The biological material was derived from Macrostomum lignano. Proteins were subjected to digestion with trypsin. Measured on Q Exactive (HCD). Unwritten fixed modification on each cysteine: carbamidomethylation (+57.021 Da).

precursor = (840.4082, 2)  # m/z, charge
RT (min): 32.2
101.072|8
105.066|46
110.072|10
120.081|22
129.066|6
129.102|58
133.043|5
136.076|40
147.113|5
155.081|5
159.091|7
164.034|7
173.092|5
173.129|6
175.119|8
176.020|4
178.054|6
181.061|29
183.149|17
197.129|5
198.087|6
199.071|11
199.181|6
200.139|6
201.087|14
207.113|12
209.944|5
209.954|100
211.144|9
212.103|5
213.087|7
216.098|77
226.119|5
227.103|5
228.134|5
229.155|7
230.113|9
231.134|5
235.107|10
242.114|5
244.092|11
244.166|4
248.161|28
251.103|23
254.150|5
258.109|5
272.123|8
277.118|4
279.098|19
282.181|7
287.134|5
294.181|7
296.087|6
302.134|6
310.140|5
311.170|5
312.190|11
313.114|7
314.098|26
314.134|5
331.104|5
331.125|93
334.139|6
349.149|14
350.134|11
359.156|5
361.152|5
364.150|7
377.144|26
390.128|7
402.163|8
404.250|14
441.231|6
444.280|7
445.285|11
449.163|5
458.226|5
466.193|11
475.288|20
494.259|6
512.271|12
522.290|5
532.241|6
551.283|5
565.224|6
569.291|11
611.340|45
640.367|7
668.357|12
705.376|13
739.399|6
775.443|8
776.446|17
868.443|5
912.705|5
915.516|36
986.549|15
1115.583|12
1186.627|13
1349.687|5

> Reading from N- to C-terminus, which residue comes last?
T, threonine.

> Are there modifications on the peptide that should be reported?
No, none to report.

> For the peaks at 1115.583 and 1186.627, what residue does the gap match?
Difference 71.044, in line with alanine (A) (residue mass 71.037).

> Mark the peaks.
248.161,y2 +KT
404.250,y4 +GV
475.288,y5 +A
705.376,y7 +TE
915.516,y9 +PI
986.549,y10 +A
1115.583,y11 +E
1186.627,y12 +A
1349.687,y13 +Y
216.098,b2 +SQ
331.125,b3 +D
565.224,b5 +YA
231.134,y2-NH3
198.087,b2-H2O
199.071,b2-NH3
313.114,b3-H2O
314.098,b3-NH3
228.134,internal AGV
258.109,internal EAG
272.123,internal AEA
282.181,internal API
294.181,internal PIT-H2O
302.134,internal TEA
312.190,internal PIT
350.134,internal DYA
359.156,internal TEAG
364.150,internal YAE
441.231,internal PITE
512.271,internal PITEA
569.291,internal PITEAG
101.072,immonium Q
136.076,immonium Y

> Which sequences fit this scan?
{"SQDYAEAPITEAGVKT": "99%"}